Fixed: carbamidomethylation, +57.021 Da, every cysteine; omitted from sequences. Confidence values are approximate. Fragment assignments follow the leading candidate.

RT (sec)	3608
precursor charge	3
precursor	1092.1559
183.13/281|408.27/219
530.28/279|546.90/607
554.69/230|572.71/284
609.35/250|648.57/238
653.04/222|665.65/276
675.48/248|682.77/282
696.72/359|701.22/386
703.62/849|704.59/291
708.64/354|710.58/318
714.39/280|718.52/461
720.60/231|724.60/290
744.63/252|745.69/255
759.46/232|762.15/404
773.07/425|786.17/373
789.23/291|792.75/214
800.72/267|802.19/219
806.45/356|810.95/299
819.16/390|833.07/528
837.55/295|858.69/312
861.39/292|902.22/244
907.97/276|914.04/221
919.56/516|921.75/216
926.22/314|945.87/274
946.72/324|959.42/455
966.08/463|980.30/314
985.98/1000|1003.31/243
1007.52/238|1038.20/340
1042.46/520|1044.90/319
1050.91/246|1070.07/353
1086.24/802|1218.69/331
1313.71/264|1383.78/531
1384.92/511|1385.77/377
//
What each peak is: 546.90 = y_12++; 572.71 = y_19+++; 675.48 = y_8; 714.39 = y_9-H2O; 789.23 = y_10; 800.72 = y_24+++; 802.19 = y_18++; 833.07 = y_25+++; 858.69 = y_19++; 914.04 = y_20-H2O++; 980.30 = y_21++; 985.98 = y_30+++; 1086.24 = parent-H2O+++; 1218.69 = b_11
Proposed peptide: GFDEGGSEPRWPDELPPSGGDRFGGGGSAGGNR (prob. 90%)
Calculated monoisotopic mass: 3273.4460 Da | Backbone bonds with an ion: 10 of 32 | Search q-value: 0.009 | Precursor neutral mass: 3273.446 Da | Order not fixed by the main ion series: G1-D3, E4-E8, R10-W11, D13-E14, P16-D21, R22-F23, G26-R33

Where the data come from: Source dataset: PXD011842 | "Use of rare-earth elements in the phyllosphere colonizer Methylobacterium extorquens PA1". This one is from Methylorubrum extorquens PA1. Recorded for this sample: strain: PA1; material: bacterial cells. Protein digestion was performed with trypsin. Mass spectrometer: Orbitrap Fusion. Fragmentation method: HCD. Fragments were measured at unit resolution, so match them within 0.5 m/z.